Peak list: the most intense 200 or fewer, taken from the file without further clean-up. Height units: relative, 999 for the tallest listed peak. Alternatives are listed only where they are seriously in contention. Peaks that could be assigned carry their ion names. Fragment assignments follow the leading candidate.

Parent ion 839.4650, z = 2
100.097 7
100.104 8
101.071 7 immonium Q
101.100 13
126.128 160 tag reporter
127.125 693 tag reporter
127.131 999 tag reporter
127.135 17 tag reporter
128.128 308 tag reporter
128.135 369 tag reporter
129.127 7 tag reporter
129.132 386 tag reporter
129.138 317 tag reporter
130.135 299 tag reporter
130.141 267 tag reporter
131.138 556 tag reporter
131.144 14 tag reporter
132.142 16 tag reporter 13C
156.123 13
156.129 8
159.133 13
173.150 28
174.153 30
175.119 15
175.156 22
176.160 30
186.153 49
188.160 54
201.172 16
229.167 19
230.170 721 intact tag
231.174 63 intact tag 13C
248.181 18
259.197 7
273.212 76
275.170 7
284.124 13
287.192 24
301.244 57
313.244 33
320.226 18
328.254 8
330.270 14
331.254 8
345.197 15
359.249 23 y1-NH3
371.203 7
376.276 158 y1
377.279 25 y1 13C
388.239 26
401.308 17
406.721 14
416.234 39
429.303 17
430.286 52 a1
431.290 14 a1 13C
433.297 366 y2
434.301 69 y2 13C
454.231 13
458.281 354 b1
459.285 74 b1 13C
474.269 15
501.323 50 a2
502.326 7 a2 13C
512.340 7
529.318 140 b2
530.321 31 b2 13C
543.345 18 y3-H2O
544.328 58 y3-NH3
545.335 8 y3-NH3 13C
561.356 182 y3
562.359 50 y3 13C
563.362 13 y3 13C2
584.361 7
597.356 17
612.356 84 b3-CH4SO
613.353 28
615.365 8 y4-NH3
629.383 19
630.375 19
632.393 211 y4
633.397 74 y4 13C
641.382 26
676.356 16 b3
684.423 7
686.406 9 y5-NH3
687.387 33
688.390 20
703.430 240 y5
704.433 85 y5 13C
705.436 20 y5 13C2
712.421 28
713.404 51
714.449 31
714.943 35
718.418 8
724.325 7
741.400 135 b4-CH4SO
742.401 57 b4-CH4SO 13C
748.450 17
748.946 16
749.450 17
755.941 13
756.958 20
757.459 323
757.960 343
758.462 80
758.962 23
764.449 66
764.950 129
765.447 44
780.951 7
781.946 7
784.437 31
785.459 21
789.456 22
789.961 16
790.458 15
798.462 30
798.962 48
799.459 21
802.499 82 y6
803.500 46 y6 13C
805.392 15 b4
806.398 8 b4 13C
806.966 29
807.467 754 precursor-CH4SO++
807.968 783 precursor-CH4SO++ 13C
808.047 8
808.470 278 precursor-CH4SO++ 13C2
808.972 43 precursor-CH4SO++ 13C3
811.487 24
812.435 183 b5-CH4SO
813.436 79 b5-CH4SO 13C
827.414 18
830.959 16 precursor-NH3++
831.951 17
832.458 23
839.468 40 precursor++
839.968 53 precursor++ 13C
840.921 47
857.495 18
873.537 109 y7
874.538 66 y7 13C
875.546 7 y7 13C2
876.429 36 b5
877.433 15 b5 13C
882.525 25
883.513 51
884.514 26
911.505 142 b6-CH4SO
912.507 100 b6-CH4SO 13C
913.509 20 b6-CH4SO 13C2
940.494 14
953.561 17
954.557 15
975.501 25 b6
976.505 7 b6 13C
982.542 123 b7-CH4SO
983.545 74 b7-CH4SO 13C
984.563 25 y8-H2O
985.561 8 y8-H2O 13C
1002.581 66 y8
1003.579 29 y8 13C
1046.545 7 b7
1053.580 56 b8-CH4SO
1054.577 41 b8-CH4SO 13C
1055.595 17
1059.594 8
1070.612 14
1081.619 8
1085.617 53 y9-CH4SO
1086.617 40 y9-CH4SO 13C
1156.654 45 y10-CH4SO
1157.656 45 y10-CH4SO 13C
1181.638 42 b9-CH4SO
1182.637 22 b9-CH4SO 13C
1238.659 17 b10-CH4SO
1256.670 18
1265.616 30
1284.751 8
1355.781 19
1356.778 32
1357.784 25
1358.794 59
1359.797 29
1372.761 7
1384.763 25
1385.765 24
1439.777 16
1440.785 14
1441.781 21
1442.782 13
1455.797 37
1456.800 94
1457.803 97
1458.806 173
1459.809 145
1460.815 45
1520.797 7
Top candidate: (+229.16)-K(+100.02)AM(+15.99)EAVAAQGK(+229.16) (prob. 0.90)
Precursor error: -1.1 ppm
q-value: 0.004
Neutral mass: 1676.915 Da
Residues whose order the peaks leave open: none

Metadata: Source species: Mus musculus. Experimental condition: strain: C57BL/6 background; material: tibialis anterior muscle; health: mixed: healthy and Duchenne muscular dystrophy models; time: 16 weeks of age; multiplexed genotypes: wild type, mdx, mdx52 (3 mice each); fraction: IEF fraction 49. Peptides were produced with trypsin as the protease. Acquisition: HCD on Q Exactive.